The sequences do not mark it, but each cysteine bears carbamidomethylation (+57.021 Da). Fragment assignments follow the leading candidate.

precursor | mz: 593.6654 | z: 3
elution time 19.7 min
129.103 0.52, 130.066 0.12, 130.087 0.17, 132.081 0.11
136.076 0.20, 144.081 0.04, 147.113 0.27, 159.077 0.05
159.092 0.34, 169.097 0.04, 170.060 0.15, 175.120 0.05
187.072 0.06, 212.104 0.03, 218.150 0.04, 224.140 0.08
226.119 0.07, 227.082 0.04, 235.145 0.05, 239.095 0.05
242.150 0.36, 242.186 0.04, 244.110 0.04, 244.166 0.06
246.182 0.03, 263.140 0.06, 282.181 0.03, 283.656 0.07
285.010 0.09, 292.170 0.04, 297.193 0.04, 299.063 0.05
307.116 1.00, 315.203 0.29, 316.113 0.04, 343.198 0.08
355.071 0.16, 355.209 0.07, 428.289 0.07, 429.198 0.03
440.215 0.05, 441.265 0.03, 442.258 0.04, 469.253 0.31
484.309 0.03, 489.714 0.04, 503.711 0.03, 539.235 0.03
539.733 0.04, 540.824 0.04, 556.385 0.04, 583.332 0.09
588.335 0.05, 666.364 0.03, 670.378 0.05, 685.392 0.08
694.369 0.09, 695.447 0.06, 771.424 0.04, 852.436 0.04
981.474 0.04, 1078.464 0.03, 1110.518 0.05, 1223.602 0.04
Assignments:
  147.113 y1 +K
  218.150 y2 +A
  315.203 y3 +P
  428.289 y4 +I
  556.385 y5 +K
  355.209 b3 +[Formyl]-IGR
  469.253 b4 +N
  283.656 b5(2+) +P
  694.369 b6 +Q
  852.436 b8 +TG
  981.474 b9 +E
  1110.518 b10 +E
  1223.602 b11 +I
  129.103 y1-H2O
  130.087 y1-NH3
  297.193 y3-H2O
  282.181 IPA internal
  316.113 GEE internal
  429.198 GEEI internal
Top hit: [Formyl]-IGRNPQTGEEIKIPAK
Match confidence: probable
Calculated mass: 1777.9686 Da
Explained intensity: 35%
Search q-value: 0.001
Precursor neutral mass: 1777.974 Da
Order not shown by the fragments: I1-R3, T7-G8

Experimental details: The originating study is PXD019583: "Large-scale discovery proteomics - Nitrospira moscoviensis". The sample under study is from Nitrospira moscoviensis. The sample: strain: M-1; genome: NZ_CP011801.1; material: cells; medium: NOB mineral salts medium with nitrite; setting: membrane bioreactor, steady state; extract: membrane protein fraction (DDM solubilised). Proteins were proteolysed with trypsin. The peptides were measured on Q Exactive.